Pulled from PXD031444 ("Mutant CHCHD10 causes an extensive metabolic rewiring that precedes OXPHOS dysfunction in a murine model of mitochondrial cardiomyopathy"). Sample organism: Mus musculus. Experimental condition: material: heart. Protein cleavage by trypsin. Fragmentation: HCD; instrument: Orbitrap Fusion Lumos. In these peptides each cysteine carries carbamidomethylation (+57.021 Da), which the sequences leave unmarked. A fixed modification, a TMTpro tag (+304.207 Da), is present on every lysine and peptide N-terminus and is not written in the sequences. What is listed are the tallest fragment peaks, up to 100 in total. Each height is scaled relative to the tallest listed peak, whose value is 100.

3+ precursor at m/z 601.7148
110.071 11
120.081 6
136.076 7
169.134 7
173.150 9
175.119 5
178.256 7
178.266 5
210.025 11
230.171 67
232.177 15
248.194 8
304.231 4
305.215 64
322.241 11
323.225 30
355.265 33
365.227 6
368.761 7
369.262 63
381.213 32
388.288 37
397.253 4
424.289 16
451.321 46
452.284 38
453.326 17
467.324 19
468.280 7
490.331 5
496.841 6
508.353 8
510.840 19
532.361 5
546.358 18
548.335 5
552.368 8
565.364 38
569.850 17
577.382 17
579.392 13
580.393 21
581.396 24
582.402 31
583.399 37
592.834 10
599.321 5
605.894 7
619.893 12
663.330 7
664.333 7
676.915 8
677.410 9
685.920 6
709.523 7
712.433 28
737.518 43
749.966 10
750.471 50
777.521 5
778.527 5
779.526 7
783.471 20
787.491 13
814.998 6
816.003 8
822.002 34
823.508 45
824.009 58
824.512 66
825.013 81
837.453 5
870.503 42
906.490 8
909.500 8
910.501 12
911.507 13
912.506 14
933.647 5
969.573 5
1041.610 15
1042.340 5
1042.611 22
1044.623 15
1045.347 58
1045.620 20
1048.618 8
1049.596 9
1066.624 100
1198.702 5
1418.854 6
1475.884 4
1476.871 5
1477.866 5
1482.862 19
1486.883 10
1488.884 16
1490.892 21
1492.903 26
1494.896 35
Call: KPVSAFNK
Confidence in the match: 99%
Modified residues: only the fixed ones
Elemental formula: C65[13C]21H142N14[15N]6O20
Theoretical neutral mass: 1802.1236 Da
Mass error: -0.6 ppm
Matched intensity: 30%
Bonds covered: 7 of 7
Neutral mass: 1802.123 Da
Stretches of unproven order: none
Ions assigned:
451.321 y1
565.364 y2
712.433 y3
783.471 y4
870.503 y5
969.573 y6
1066.624 y7
737.518 b1
369.262 b1 2+
933.647 b3
467.324 b3 2+
510.840 b4 2+
546.358 b5 2+
619.893 b6 2+
676.915 b7 2+
548.335 y2-NH3
1048.618 y7-H2O
1049.596 y7-NH3
709.523 a1
120.081 imm F
305.215 cleaved tag
677.410 b7 2+ isotope